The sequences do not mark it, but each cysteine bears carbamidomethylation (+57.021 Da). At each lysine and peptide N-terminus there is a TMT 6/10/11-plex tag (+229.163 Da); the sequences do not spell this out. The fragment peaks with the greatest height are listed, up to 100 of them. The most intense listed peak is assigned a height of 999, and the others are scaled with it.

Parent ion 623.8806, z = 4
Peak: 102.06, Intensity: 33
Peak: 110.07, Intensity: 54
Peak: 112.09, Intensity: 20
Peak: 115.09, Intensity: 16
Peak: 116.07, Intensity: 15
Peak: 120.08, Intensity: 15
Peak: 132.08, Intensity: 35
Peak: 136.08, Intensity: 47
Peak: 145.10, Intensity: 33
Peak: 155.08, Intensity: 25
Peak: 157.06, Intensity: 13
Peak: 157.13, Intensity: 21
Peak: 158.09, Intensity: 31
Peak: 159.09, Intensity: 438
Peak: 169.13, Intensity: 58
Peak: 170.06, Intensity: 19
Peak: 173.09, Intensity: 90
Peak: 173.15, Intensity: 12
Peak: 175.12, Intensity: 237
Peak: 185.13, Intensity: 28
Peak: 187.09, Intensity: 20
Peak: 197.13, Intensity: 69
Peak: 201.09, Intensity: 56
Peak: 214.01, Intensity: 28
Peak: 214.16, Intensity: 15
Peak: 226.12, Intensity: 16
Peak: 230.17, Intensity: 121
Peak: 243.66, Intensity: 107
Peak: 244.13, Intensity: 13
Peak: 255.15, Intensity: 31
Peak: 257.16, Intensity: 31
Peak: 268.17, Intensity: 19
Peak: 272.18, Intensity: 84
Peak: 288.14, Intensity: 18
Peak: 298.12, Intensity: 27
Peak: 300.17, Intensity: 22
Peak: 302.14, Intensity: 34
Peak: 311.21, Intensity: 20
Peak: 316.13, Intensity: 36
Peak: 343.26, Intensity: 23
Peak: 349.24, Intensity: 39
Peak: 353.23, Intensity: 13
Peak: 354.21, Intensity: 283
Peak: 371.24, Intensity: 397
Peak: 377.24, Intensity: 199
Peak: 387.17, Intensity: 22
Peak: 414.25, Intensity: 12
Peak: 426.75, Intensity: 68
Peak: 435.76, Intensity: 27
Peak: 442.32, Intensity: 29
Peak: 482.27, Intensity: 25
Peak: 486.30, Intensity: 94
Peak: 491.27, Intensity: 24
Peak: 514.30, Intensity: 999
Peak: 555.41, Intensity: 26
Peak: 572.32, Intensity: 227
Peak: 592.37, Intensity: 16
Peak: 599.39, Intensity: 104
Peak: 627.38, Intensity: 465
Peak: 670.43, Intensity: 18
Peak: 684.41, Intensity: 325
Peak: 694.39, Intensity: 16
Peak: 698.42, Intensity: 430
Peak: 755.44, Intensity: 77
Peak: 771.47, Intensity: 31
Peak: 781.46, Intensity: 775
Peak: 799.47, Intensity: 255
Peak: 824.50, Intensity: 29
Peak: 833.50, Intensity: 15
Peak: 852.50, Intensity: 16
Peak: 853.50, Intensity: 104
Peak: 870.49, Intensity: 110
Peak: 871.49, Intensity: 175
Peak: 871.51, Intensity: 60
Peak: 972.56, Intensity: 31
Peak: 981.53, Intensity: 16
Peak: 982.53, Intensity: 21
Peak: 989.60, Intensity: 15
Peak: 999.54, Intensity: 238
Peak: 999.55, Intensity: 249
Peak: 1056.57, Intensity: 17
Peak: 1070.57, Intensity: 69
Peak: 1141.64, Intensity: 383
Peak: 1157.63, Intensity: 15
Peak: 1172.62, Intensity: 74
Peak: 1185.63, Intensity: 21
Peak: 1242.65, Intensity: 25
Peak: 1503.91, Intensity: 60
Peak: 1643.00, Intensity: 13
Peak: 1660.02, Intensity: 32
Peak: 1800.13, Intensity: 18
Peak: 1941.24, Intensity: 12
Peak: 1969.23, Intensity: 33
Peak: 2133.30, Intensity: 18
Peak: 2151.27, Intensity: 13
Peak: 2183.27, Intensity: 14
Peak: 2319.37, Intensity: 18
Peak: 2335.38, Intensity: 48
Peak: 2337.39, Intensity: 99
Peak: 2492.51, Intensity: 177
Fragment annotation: {"684.41": "y15^3+", "175.12": "y1", "2492.51": "p", "230.17": "tag ion", "486.30": "b6-H2O^2+", "1503.91": "y11", "136.08": "imm(Y)", "1969.23": "b13", "102.06": "imm(E)", "1660.02": "y12", "158.09": "y1-NH3", "442.32": "b2", "555.41": "b3", "343.26": "b1", "112.09": "imm(R-NH3)", "694.39": "y6", "989.60": "b6", "833.50": "b5", "1643.00": "y12-NH3", "1941.24": "a13"}
Suggested sequence: LVLYDRPLKIEAVYVSR (90%)
Mods: only the fixed ones; Formula: C111[13C]8H196N26[15N]2O29; Mass error: +0.0 ppm; Intensity explained: 15%; Bonds covered: 8 of 16; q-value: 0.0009; Protein: RNA-binding protein 15 (RBM15, Q96T37); Position in protein: 238-254; Organism: Homo sapiens; Neutral mass: 2491.493 Da

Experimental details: The origin of the sample is Homo sapiens. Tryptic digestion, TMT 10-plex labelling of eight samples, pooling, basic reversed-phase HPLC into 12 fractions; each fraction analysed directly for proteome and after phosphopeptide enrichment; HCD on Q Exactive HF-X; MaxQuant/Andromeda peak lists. Experimental condition: strain: iPSC line with NKX2-1 GFP and SFTPC tdTomato reporters; material: iPSC-derived alveolar epithelial type 2 cells; genotype: doxycycline-inducible KRAS G12D in AAVS1; extract: whole proteome; tmt mix: doxycycline vs vehicle. Enzyme: trypsin. The instrument was Q Exactive HF-X. Fragment peaks have been charge-reduced to 1+ wherever their charge could be determined.